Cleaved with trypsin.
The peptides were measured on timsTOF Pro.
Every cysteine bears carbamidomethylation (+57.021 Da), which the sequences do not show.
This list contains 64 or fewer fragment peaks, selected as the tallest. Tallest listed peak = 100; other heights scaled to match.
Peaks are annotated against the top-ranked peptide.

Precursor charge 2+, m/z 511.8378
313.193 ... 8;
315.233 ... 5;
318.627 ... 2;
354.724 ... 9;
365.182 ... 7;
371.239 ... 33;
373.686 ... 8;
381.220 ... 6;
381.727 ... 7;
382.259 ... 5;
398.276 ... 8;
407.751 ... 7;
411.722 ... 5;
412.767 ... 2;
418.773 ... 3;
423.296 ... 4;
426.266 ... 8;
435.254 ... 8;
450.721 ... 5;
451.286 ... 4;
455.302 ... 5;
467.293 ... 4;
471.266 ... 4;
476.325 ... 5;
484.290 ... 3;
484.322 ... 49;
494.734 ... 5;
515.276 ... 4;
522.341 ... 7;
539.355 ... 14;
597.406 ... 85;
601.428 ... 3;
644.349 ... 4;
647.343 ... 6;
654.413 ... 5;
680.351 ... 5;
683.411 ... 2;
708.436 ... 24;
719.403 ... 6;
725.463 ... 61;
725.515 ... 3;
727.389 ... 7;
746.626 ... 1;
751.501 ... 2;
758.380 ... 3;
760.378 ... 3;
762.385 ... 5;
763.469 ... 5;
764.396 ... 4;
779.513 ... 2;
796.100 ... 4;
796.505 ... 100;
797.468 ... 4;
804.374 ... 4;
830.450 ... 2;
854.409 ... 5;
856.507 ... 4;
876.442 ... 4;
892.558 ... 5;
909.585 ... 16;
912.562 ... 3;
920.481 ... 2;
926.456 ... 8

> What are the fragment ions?
354.724  y6-17^2
371.239  y3
398.276  a4
423.296  ILPV internal
426.266  b4
467.293  y4-17
484.322  y4
539.355  b5
597.406  y5
708.436  y6-17
725.463  y6
796.505  y7
892.558  y8-17
909.585  y8

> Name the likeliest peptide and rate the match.
LLAQILPVR (99%)

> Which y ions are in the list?
y3, y4, y5, y6, y7 and y8.

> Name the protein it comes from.
Outer membrane protein assembly factor BamA (bamA, A0A0H3C9L0), residues 299 to 307.